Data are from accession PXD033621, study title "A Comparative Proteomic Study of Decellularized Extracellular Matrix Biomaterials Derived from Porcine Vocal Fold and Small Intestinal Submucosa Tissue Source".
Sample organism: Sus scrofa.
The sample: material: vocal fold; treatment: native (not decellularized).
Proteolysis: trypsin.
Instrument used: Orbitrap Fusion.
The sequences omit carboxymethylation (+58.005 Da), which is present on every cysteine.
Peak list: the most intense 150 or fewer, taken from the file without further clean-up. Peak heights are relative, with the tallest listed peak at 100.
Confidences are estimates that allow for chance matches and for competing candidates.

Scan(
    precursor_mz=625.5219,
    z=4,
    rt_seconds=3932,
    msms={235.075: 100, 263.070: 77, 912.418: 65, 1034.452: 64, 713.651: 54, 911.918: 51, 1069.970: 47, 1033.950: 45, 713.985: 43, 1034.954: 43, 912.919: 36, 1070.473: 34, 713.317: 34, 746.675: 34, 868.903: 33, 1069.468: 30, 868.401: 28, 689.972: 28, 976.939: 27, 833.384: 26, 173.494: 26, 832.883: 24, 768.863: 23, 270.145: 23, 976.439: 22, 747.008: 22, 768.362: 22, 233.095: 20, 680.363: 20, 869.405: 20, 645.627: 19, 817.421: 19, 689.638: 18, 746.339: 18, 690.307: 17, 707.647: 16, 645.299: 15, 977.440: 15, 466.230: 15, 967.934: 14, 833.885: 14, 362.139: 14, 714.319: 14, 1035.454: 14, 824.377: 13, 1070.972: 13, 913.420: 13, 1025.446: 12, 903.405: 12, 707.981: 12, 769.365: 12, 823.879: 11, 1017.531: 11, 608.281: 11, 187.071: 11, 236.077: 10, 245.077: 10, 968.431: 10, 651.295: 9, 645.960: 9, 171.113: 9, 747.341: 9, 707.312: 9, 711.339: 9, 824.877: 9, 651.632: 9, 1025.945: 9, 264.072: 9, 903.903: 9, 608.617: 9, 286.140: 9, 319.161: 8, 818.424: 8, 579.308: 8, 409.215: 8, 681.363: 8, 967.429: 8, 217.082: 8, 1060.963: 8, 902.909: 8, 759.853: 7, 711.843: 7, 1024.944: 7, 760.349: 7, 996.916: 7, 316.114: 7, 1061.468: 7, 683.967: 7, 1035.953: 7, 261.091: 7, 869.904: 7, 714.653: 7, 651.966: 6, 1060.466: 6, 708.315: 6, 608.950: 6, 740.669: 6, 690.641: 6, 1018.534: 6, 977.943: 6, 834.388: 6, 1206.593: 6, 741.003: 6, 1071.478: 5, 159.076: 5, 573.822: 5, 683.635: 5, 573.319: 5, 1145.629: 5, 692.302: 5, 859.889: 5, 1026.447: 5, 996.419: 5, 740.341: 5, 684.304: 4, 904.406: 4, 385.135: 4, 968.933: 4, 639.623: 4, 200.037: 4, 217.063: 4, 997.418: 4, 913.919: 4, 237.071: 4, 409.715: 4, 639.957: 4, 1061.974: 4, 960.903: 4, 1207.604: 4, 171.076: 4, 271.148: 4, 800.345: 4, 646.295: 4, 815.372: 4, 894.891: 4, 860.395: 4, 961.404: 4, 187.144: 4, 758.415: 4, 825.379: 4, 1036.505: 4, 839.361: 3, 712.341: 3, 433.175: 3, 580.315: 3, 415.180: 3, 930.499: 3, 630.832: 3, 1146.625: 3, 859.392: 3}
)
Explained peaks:
y3+ +GDK	319.161
y4+ +F	466.230
y5+ +L	579.308
y6+ +T	680.363
y7+ +H	817.421
y7++	409.215
y8+ +I	930.499
y9+ +S	1017.531
y10+ +K	1145.629
y10++	573.319
y11++ +D	630.832
y12++ +C	711.339
y13++ +N	768.362
y14++ +E	832.883
y15++ +A	868.401
y16++ +S	911.918
y16+++	608.281
y17++ +E	976.439
y17+++	651.295
y18++ +D	1033.950
y18+++	689.638
y19++ +A	1069.468
y19+++	713.317
y20+++ +V	746.339
b2+ +TC	263.070
b3+ +V	362.139
b4+ +A	433.175
y13-NH3++	759.853
y14-H2O++	823.879
y14-NH3++	824.377
y15-H2O++	859.392
y15-NH3++	859.889
y16-H2O++	902.909
y16-NH3++	903.405
y17-H2O++	967.429
y17-NH3++	967.934
y18-H2O++	1024.944
y18-NH3++	1025.446
y19-H2O++	1060.466
a2+	235.075
internal-SA	159.076
internal-VA	171.113
internal-AD	187.071
internal-ES	217.082
internal-CV-CO	233.095
internal-DE	245.077
internal-CV	261.091
internal-VAD	286.140
internal-ADE	316.114
internal-VADE	415.180
a2+ isotope	236.077
b2+ isotope	264.072
y7++ isotope	409.715
y10++ isotope	573.822
y5+ isotope	580.315
y16+++ isotope	608.617
y16+++ 2nd isotope	608.950
y17+++ isotope	651.632
y17+++ 2nd isotope	651.966
y6+ isotope	681.363
y18+++ isotope	689.972
y18+++ 2nd isotope	690.307
y18+++ 3rd isotope	690.641
y12++ isotope	711.843
y12++ 2nd isotope	712.341
y19+++ isotope	713.651
y19+++ 2nd isotope	713.985
y19+++ 3rd isotope	714.319
y20+++ isotope	746.675
y20+++ 2nd isotope	747.008
y20+++ 3rd isotope	747.341
y13-NH3++ isotope	760.349
y13++ isotope	768.863
y13++ 2nd isotope	769.365
y7+ isotope	818.424
y14-NH3++ isotope	824.877
y14-NH3++ 2nd isotope	825.379
y14++ isotope	833.384
y14++ 2nd isotope	833.885
y14++ 3rd isotope	834.388
y15-NH3++ isotope	860.395
y15++ isotope	868.903
y15++ 2nd isotope	869.405
y15++ 3rd isotope	869.904
y16-NH3++ isotope	903.903
y16-NH3++ 2nd isotope	904.406
y16++ isotope	912.418
y16++ 2nd isotope	912.919
y16++ 3rd isotope	913.420
y17-NH3++ isotope	968.431
y17-NH3++ 2nd isotope	968.933
y17++ isotope	976.939
y17++ 2nd isotope	977.440
y17++ 3rd isotope	977.943
y9+ isotope	1018.534
y18-NH3++ isotope	1025.945
y18-NH3++ 2nd isotope	1026.447
y18++ isotope	1034.452
y18++ 2nd isotope	1034.954
y18++ 3rd isotope	1035.454
y19-H2O++ isotope	1060.963
y19-H2O++ 2nd isotope	1061.468
y19-H2O++ 3rd isotope	1061.974
y19++ isotope	1069.970
y19++ 2nd isotope	1070.473
y19++ 3rd isotope	1070.972
y10+ isotope	1146.625
Sequences that fit:
1. TCVADESAENCDKSIHTLFGDK, tentative
2. TCVADESAENCDKSLHTLFGDK, tentative
I/L variants: identical fragment masses.
Observed mass: 2498.058 Da